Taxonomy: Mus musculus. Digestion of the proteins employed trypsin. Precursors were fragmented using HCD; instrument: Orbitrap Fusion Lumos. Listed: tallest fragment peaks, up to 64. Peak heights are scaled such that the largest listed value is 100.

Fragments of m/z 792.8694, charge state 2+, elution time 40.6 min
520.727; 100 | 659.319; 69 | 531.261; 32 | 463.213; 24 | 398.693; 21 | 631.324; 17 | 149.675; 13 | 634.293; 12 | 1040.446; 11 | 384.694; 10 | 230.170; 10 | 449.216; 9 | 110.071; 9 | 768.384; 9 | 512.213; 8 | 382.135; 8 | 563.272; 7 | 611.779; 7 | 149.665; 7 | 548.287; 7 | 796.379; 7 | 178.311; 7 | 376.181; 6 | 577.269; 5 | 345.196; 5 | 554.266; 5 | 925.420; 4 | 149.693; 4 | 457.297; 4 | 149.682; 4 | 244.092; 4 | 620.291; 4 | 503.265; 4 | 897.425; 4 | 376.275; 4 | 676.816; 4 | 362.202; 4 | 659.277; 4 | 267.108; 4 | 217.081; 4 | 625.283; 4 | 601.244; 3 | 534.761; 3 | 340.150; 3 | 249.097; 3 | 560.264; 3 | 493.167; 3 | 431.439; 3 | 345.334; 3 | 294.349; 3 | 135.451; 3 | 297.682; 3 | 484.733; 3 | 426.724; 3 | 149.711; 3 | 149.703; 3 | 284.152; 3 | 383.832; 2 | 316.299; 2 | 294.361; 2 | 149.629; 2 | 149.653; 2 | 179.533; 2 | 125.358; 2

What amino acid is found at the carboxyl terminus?
It is alanine (A).

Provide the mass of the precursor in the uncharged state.
1583.724 Da, where the mass equals 2 times (m/z − 1.00728).

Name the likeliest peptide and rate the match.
{"[+229.1629]-DGEQHEDLNEVA": "confident, 99%"}

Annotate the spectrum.
110.071 imm(H), 230.170 tag ion, 244.092 int. NE, 249.097 int. HE-H2O, 267.108 int. HE, 345.196 b1, 382.135 int. HED, 463.213 b6++, 503.265 a3, 512.213 b7-NH3++, 520.727 b7++, 531.261 b3, 577.269 b8++, 625.283 b9-H2O++, 631.324 a4, 634.293 b9++, 659.319 b4, 768.384 a5, 796.379 b5, 897.425 a6, 925.420 b6, 1040.446 b7

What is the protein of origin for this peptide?
Apoptosis-inducing factor 1, mitochondrial (Aifm1, Q9Z0X1), residues 593 to 604 (not unique: other genes encoding it, 1).

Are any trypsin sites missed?
No, none.